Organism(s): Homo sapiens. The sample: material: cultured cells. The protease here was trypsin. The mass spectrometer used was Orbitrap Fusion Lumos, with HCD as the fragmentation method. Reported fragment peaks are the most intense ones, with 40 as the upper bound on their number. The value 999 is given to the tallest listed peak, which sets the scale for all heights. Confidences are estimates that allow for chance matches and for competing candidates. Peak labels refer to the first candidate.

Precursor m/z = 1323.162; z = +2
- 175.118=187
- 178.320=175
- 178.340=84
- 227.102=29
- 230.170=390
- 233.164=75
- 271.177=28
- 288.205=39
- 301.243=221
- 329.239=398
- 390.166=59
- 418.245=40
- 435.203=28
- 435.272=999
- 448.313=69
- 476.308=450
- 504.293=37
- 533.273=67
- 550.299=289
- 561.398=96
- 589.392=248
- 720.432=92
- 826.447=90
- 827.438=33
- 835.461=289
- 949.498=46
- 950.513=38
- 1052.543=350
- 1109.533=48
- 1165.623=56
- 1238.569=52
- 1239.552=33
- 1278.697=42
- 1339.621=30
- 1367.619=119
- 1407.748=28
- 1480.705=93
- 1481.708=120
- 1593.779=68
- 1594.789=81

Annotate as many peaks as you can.
y3 at 435.272; b2 at 476.308; b1 at 329.239; intact tag at 230.170; y8 at 1052.543; y4 at 550.299; b5 at 835.461; b3 at 589.392; a1 at 301.243; y1 at 175.118; b10 13C at 1481.708; b9 at 1367.619; a3 at 561.398; b10 at 1480.705; b4 at 720.432; y6 at 826.447; b11 13C at 1594.789; a2 at 448.313; b11 at 1593.779; y4-NH3 at 533.273; int PEY at 390.166; y9 at 1165.623; b8 at 1238.569; b7 at 1109.533; b6 at 949.498; y10 at 1278.697; y3-NH3 at 418.245; y2 at 288.205; a9 at 1339.621; int PE at 227.102; y2-NH3 at 271.177; y11 at 1407.748

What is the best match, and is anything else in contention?
(tmt)-VFIMDNC(cam)EELIPEYLN(deam)FIR
Estimated probability: 0.99

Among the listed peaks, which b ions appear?
b1, b2, b3, b4, b5, b6, b7, b8, b9, b10 and b11.

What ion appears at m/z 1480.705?
The peak at m/z 1480.705 is b10: the first 10 residues (VFIMDNCEEL), charge 1+.